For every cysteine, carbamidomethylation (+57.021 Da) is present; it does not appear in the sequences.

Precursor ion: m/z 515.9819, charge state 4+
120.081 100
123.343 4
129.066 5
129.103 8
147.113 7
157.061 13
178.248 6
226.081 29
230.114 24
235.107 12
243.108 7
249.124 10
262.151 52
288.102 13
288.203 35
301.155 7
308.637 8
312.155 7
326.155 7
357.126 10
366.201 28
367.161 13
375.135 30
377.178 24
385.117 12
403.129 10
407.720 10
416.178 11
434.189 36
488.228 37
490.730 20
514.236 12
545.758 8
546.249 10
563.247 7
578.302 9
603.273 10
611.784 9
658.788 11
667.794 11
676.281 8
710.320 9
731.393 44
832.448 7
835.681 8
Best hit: TQADFFENQLTDHHN(deam)SR
Posterior probability: 99%
Modifications: deamidation on N15 | Elemental formula: C87H125N27O32 | Precursor error: +0.0 ppm | Intensity explained: 48% | Bonds covered: 12 of 16 | Source protein: JNK-interacting protein 3 (LOC113506656, A0A7E5WWT9) | Protein's organism: Trichoplusia ni | Observed mass: 2059.898 Da
Assigned peaks: Imm-F at 120.081, b2 at 230.114, int NQ at 243.108, y2 at 262.151, b3 at 301.155, y5 2+ at 326.155, y3 at 377.178, b4 at 416.178, y7 2+ at 434.189, y8 2+ at 490.730, y4 at 514.236, y9-H2O 2+ at 545.758, y9-NH3 2+ at 546.249, b5 at 563.247, y10-NH3 2+ at 603.273, y10 2+ at 611.784, y11-NH3 2+ at 667.794, b6 at 710.320

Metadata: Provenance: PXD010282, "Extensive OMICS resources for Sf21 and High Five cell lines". Species listed for the study: Spodoptera frugiperda and Trichoplusia ni. Cleavage enzyme: trypsin. Charge deconvolution was applied to those fragments whose charge was readable.